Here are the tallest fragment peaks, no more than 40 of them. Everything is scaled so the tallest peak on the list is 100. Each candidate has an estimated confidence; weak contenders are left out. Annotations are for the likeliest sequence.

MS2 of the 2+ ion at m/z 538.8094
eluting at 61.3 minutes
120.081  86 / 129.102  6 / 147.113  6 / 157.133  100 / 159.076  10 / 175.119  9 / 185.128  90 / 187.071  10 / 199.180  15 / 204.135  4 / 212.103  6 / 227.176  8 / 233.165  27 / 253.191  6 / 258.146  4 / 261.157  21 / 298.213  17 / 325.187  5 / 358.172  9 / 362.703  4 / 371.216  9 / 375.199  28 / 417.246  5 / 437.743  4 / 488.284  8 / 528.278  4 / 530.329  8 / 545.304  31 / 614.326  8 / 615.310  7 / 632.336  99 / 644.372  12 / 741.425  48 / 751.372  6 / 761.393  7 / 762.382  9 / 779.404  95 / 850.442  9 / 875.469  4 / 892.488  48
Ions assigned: 147.113 y1, 204.135 y2, 261.157 y3, 375.199 y4, 488.284 y5, 545.304 y6, 632.336 y7, 779.404 y8, 892.488 y9, 185.128 b2, 298.213 b3, 129.102 y1-H2O, 358.172 y4-NH3, 528.278 y6-NH3, 614.326 y7-H2O, 615.310 y7-NH3, 761.393 y8-H2O, 762.382 y8-NH3, 875.469 y9-NH3, 437.743 y9-H2O++, 157.133 a2, 199.180 internal LL-CO, 227.176 internal LL, 258.146 internal SGL, 120.081 Imm-F
Sequence: ALLFSGLNGGK
ID confidence: 99%
Modified residues: none
Precursor error: +1.5 ppm
Intensity explained: 81%
Cleavages seen: 9 of 10
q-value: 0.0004
Protein: UDP-N-acetylmuramoyl-L-alanyl-D-glutamate--2,6-diaminopimelate ligase (murE, A0A857DM54)
Residues: 223-233
Observed mass: 1075.604 Da
Likely also present: DAFPNLIER [z=2] - 175.119 y1, 187.071 b2, 417.246 y3, 530.329 y4, 644.372 y5, 741.425 y6

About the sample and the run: Sample: Dehalobacter restrictus. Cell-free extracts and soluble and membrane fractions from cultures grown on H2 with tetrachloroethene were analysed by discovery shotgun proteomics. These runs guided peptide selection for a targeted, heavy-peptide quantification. Digestion protease: trypsin. Fragmentation by HCD; spectra measured on Orbitrap Exploris 480.